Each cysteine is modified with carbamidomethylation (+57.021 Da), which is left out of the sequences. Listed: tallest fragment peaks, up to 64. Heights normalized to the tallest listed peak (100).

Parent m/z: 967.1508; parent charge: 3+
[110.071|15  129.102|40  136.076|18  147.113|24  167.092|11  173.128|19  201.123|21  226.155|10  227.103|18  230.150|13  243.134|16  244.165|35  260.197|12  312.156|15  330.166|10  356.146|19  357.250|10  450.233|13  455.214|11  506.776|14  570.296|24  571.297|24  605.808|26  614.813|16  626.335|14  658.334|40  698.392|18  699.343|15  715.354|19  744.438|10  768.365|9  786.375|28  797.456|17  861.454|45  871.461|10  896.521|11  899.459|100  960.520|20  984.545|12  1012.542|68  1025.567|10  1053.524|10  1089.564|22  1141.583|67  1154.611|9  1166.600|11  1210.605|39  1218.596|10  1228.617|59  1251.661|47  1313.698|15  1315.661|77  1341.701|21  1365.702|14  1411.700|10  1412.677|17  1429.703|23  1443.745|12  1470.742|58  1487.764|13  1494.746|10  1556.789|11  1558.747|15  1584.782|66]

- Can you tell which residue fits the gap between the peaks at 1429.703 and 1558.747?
  A difference of 129.044 is observed; it matches glutamate (E), residue mass 129.043.

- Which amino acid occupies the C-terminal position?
  Lysine, symbol K.

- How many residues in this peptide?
  Number of residues: 24.

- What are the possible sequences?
  INDRAESLIESLENPEEVYKYM(ox)IK 0.99

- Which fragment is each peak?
  y1-H2O	129.102
imm Y	136.076
y1	147.113
internal SL-CO	173.128
internal SL	201.123
internal PE	227.103
internal IE	243.134
y2	260.197
internal ESL-H2O	312.156
internal ESL	330.166
internal PEE	356.146
b8++	450.233
internal PEEV	455.214
b9++	506.776
b5	570.296
b10++	571.297
b11-H2O++	605.808
b11++	614.813
y10-CH4SO++	626.335
y10++	658.334
y5	698.392
b6	699.343
y11++	715.354
b7-H2O	768.365
b7	786.375
y6-CH4SO	797.456
y6	861.454
a8	871.461
y7-CH4SO	896.521
b8	899.459
y7	960.520
a9	984.545
b9	1012.542
y8-CH4SO	1025.567
y8	1089.564
b10	1141.583
y9-CH4SO	1154.611
b11-H2O	1210.605
y9	1218.596
b11	1228.617
y10-CH4SO	1251.661
a12	1313.698
y10	1315.661
b12	1341.701
y11-CH4SO	1365.702
y11-H2O	1411.700
y11-NH3	1412.677
y11	1429.703
b13	1470.742
y12-CH4SO	1494.746
a14	1556.789
y12	1558.747
b14	1584.782

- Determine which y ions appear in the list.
  y1, y2, y5, y6, y7, y8, y9, y10, y11 and y12.

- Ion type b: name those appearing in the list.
  b5, b6, b7, b8, b9, b10, b11, b12, b13 and b14.